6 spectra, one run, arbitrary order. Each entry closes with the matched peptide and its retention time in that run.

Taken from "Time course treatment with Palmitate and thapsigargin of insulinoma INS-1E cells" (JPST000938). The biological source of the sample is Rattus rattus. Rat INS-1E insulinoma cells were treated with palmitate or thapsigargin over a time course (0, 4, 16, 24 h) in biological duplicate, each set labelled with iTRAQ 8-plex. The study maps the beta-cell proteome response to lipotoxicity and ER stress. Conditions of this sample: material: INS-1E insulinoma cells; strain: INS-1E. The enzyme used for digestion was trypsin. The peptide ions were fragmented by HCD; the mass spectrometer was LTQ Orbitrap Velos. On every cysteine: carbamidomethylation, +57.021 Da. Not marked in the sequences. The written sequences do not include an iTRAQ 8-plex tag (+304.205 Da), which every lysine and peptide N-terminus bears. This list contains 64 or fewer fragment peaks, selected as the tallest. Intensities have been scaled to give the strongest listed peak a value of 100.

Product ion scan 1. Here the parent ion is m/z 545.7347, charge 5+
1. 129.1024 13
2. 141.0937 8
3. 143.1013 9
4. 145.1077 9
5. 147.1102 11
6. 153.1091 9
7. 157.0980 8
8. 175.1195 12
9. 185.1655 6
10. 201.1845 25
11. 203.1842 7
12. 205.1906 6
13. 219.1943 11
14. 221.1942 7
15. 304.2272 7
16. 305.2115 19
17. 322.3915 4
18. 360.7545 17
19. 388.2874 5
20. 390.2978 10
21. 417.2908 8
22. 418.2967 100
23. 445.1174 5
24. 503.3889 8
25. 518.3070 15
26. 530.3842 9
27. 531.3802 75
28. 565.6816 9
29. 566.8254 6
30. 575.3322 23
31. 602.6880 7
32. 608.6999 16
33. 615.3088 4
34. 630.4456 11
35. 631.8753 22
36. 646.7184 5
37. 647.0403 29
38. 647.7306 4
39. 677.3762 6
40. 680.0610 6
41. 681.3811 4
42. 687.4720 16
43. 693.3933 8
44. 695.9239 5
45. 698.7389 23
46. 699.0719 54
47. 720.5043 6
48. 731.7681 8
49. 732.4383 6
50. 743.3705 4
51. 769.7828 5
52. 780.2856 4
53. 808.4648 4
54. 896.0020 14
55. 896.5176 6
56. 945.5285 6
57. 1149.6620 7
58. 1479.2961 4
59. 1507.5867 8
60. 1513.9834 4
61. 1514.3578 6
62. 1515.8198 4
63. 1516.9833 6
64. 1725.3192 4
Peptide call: LLVGVDEKLNAEDIKR, probability 0.99
Fragment annotation: 129.1024 is internal-VG-CO; 157.0980 is internal-VG; 175.1195 is y1; 305.2115 is cleaved tag; 360.7545 is y3++; 390.2978 is a1; 418.2967 is b1; 503.3889 is a2; 518.3070 is y6++; 531.3802 is b2; 565.6816 is y9+++; 566.8254 is y7-NH3++; 575.3322 is y7++; 608.6999 is y10+++; 630.4456 is b3; 631.8753 is y8++; 647.0403 is y11+++; 677.3762 is internal-DEK; 680.0610 is y12+++; 687.4720 is b4; 699.0719 is y13+++; 720.5043 is y3; 769.7828 is y15+++; 1149.6620 is y7
Eluted at 51.0 min

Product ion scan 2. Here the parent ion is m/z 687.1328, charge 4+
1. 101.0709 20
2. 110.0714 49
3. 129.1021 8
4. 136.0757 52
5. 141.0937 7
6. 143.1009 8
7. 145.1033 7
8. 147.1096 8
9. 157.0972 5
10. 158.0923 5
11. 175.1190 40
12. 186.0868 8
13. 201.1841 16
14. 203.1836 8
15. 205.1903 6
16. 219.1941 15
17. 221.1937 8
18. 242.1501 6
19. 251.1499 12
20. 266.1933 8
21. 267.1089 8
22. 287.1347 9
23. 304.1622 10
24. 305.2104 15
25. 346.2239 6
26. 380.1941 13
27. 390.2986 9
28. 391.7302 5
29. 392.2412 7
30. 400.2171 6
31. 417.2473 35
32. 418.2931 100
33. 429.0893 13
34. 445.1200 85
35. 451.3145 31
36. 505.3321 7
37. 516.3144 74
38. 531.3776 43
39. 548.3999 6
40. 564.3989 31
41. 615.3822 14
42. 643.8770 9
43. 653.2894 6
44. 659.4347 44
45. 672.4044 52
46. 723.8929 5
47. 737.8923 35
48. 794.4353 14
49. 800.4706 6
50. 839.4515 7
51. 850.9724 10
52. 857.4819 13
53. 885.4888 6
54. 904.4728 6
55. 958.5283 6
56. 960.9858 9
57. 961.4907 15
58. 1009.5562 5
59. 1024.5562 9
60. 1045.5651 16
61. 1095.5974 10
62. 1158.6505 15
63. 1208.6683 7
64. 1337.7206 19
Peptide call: LLQYSDALEHLLSTGQGVVLER, probability 0.99
Fragment annotation: 101.0709 is imm(Q); 110.0714 is imm(H); 129.1021 is internal-GV-CO; 136.0757 is imm(Y); 157.0972 is internal-GV; 158.0923 is y1-NH3; 175.1190 is y1; 186.0868 is internal-GQ; 242.1501 is internal-LQ; 251.1499 is internal-HL; 267.1089 is internal-EH; 287.1347 is y2-NH3; 304.1622 is y2; 305.2104 is cleaved tag; 380.1941 is internal-LEH; 390.2986 is a1; 391.7302 is y7-H2O++; 400.2171 is y3-NH3; 417.2473 is y3; 418.2931 is b1; 516.3144 is y4; 531.3776 is b2; 615.3822 is y5; 659.4347 is b3; 672.4044 is y6; 737.8923 is b10++; 794.4353 is b11++; 800.4706 is y7; 850.9724 is b12++; 857.4819 is y8; 885.4888 is b13-H2O++; 958.5283 is y9; 1024.5562 is b6; 1045.5651 is y10; 1095.5974 is b7; 1158.6505 is y11; 1208.6683 is b8; 1337.7206 is b9
Eluted at 69.1 min

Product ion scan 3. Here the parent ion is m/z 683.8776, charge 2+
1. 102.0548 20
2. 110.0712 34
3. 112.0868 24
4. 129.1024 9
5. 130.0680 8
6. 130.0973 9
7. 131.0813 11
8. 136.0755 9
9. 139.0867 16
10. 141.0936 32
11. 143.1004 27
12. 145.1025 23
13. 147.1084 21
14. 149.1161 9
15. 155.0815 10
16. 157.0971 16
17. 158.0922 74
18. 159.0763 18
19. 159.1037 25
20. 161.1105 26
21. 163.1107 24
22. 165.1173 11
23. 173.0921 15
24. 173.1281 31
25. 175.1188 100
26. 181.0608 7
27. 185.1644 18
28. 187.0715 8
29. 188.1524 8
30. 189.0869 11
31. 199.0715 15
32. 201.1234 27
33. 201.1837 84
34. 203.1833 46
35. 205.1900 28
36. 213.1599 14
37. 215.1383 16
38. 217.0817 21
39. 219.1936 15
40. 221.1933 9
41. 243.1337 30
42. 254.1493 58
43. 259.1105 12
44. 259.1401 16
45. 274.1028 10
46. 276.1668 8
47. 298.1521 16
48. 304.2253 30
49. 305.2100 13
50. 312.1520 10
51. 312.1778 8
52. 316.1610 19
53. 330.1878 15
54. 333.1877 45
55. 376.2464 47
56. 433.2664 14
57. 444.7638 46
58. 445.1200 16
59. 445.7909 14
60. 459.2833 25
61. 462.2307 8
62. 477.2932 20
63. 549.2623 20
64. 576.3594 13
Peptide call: ATVLESEGTR, probability 0.99
Fragment annotation: 102.0548 is imm(E); 112.0868 is imm(R-NH3); 158.0922 is y1-NH3; 175.1188 is y1; 259.1401 is y2-NH3; 274.1028 is internal-SEG; 276.1668 is y2; 305.2100 is cleaved tag; 316.1610 is y3-NH3; 333.1877 is y3; 376.2464 is b1; 459.2833 is b2-H2O; 462.2307 is y4; 477.2932 is b2; 549.2623 is y5; 576.3594 is b3
Eluted at 32.4 min

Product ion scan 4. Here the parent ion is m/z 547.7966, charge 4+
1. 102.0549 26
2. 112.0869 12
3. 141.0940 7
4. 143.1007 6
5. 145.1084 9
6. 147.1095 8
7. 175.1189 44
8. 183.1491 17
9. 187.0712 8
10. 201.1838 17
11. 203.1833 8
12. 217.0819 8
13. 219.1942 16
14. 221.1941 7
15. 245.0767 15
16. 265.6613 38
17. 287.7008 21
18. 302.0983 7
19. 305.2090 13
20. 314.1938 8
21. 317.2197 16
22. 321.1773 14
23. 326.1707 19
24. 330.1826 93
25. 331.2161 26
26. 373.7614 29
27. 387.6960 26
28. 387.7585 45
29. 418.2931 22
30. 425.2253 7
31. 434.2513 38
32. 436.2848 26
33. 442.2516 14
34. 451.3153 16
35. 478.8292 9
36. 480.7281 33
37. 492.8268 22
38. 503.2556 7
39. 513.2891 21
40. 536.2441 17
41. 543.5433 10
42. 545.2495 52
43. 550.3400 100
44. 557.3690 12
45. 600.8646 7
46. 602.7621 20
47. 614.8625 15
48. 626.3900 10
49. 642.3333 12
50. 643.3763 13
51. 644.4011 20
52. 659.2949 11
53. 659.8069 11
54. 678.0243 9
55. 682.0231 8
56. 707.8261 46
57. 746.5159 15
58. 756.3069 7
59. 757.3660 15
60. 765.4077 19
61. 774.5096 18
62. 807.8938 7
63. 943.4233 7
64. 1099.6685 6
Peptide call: LRSIPLDEGEDEAQRR, probability 0.99
Fragment annotation: 102.0549 is imm(E); 112.0869 is imm(R-NH3); 175.1189 is y1; 187.0712 is internal-EG; 217.0819 is internal-DE-CO; 245.0767 is internal-DE; 265.6613 is y4++; 287.7008 is b2++; 302.0983 is internal-DEG; 305.2090 is cleaved tag; 314.1938 is y2-NH3; 321.1773 is y5-H2O++; 326.1707 is internal-PLD; 330.1826 is y5++; 331.2161 is y2; 387.6960 is y6++; 387.7585 is b4++; 418.2931 is b1; 436.2848 is b5++; 442.2516 is y3-NH3; 480.7281 is y8++; 492.8268 is b6++; 513.2891 is y4-NH3; 536.2441 is y9-H2O++; 543.5433 is precursor-NH3++++; 545.2495 is y9++; 550.3400 is b7++; 557.3690 is b2-NH3; 602.7621 is y10++; 614.8625 is b8++; 642.3333 is y5-NH3; 643.3763 is b9++; 644.4011 is b3-NH3; 659.2949 is y11++; 659.8069 is y11++ 13C; 707.8261 is y12++; 746.5159 is a4; 757.3660 is y6-NH3; 765.4077 is b11++; 774.5096 is b4; 807.8938 is y14++; 943.4233 is y8-NH3; 1099.6685 is b7
Eluted at 38.2 min

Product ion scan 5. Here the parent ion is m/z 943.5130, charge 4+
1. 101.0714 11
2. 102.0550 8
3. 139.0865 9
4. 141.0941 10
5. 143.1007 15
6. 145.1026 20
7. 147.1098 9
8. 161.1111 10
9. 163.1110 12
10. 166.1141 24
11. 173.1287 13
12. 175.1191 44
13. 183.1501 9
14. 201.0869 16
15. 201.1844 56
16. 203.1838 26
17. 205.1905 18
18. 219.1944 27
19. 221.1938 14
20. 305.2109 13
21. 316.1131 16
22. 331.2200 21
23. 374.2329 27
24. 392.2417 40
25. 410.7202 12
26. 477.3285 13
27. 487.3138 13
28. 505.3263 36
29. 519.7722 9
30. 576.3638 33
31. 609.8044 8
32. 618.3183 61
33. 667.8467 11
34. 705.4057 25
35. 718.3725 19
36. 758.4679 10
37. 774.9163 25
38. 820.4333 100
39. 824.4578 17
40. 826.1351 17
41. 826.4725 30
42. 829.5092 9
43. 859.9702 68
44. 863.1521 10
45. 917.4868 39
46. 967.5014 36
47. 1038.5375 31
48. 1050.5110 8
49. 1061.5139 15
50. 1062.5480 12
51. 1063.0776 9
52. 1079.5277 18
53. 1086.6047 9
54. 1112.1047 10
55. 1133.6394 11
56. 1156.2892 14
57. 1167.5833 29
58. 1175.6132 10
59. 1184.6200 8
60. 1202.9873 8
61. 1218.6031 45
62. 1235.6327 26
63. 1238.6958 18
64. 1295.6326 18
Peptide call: SLAEDFAEQPIKDAVITVPAFFNQAERR, probability 0.99
Fragment annotation: 101.0714 is imm(Q); 102.0550 is imm(E); 166.1141 is y2++; 175.1191 is y1; 201.0869 is internal-AE; 305.2109 is cleaved tag; 316.1131 is internal-AED; 331.2200 is y2; 392.2417 is b1; 477.3285 is a2; 487.3138 is b2-H2O; 505.3263 is b2; 576.3638 is b3; 609.8044 is y10-NH3++; 618.3183 is y10++; 667.8467 is y11++; 705.4057 is b4; 718.3725 is y12++; 758.4679 is internal-PIKD; 774.9163 is y13++; 820.4333 is b5; 824.4578 is y14++; 826.1351 is y19+++; 826.4725 is y19+++ 13C; 829.5092 is internal-PIKDA; 859.9702 is y15++; 917.4868 is y16++; 967.5014 is b6; 1038.5375 is b7; 1050.5110 is y8-NH3; 1112.1047 is b15++; 1133.6394 is y17++; 1167.5833 is b8; 1218.6031 is y10-NH3; 1235.6327 is y10; 1238.6958 is y19++; 1295.6326 is b9
Eluted at 63.0 min

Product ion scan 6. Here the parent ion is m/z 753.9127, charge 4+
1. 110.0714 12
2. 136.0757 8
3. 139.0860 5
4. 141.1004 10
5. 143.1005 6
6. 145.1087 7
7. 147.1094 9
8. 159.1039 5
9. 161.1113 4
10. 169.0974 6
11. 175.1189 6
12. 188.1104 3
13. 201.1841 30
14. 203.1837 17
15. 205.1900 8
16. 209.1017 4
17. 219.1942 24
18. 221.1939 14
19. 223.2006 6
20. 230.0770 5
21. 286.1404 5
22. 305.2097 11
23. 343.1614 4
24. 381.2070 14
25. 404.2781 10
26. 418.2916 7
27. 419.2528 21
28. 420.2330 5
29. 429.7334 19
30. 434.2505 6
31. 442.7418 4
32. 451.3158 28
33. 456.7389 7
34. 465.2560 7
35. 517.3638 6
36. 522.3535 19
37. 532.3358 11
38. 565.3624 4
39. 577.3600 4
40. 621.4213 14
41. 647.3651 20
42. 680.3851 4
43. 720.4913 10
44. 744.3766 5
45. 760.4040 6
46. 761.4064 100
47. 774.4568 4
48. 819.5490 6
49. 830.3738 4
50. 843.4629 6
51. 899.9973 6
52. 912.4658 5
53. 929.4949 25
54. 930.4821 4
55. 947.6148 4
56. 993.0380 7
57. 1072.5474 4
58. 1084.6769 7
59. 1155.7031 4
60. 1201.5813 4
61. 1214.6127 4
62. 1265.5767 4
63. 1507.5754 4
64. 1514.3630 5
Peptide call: NIDNPAVADIYTEHAHQVVVAK, probability 0.99
Fragment annotation: 110.0714 is imm(H); 136.0757 is imm(Y); 141.1004 is internal-PA-CO; 169.0974 is internal-PA; 209.1017 is internal-HA; 230.0770 is internal-DN; 286.1404 is internal-VAD; 305.2097 is cleaved tag; 343.1614 is internal-IDN; 419.2528 is b1; 451.3158 is y1; 522.3535 is y2; 532.3358 is b2; 621.4213 is y3; 647.3651 is b3; 720.4913 is y4; 744.3766 is b4-NH3; 761.4064 is b4; 819.5490 is y5; 843.4629 is y12++; 899.9973 is y13++; 912.4658 is b6-NH3; 929.4949 is b6; 947.6148 is y6; 993.0380 is y15++; 1084.6769 is y7; 1155.7031 is y8; 1214.6127 is b9
Eluted at 45.3 min